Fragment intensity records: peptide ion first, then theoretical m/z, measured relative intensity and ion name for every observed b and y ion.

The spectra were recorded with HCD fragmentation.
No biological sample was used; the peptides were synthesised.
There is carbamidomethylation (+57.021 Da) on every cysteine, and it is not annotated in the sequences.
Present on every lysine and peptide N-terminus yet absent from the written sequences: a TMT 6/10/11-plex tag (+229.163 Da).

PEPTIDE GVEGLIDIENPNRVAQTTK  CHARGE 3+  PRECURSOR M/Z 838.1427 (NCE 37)
	287.192, 290 = b1
	376.276, 939 = y1
	386.260, 360 = b2
	477.323, 200 = y2
	515.303, 490 = b3
	572.324, 220 = b4
	578.371, 180 = y3
	622.370, 230 = y9^2
	679.391, 719 = y10^2
	685.408, 430 = b5
	706.430, 150 = y4
	743.912, 70 = y11^2
	777.467, 360 = y5
	798.492, 320 = b6
	800.454, 999 = y12^2
	818.946, 100 = b13^2
	857.968, 150 = y13^2
	876.535, 150 = y6
	913.519, 989 = b7
	914.510, 460 = y14^2
	999.563, 250 = y16^2
	1026.603, 100 = b8
	1064.084, 170 = y17^2
	1113.618, 100 = y18^2
	1155.646, 250 = b9
	1243.732, 80 = y9
	1269.689, 90 = b10

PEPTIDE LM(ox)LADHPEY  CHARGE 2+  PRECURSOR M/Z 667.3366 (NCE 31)
	182.081, 20 = y1
	311.124, 70 = y2
	343.254, 60 = b1
	408.177, 999 = y3
	463.752, 240 = b6^2
	490.290, 50 = b2
	512.278, 40 = b7^2
	545.235, 30 = y4
	576.800, 280 = b8^2
	603.374, 50 = b3
	674.411, 100 = b4
	731.299, 10 = y6
	789.438, 659 = b5
	926.497, 669 = b6

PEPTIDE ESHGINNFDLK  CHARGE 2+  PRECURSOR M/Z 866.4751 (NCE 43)
	359.213, 879 = b1
	376.276, 629 = y1
	446.245, 679 = b2
	489.360, 999 = y2
	583.304, 519 = b3
	604.387, 190 = y3
	622.299, 60 = b9^2
	640.325, 729 = b4
	751.455, 90 = y4
	753.409, 140 = b5
	865.498, 110 = y5
	867.452, 150 = b6
	979.541, 110 = y6
	981.495, 140 = b7
	1092.625, 40 = y7
	1149.646, 80 = y8
	1243.590, 120 = b9

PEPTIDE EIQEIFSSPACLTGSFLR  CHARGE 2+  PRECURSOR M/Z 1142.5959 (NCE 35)
	175.119, 210 = y1
	288.203, 30 = y2
	359.213, 789 = b1
	435.271, 30 = y3
	472.297, 470 = b2
	522.303, 30 = y4
	579.325, 90 = y5
	600.355, 450 = b3
	680.373, 80 = y6
	729.398, 999 = b4
	793.457, 70 = y7
	842.482, 649 = b5
	953.487, 70 = y8
	989.551, 370 = b6
	1024.524, 40 = y9
	1076.583, 240 = b7
	1121.577, 579 = y10
	1163.615, 230 = b8
	1208.609, 300 = y11
	1295.641, 490 = y12
	1331.704, 60 = b10
	1442.710, 759 = y13
	1491.735, 50 = b11
	1555.794, 370 = y14
	1604.819, 30 = b12
	1684.836, 270 = y15
	1705.867, 20 = b13
	1812.895, 250 = y16
	1849.920, 10 = b15
	1925.979, 190 = y17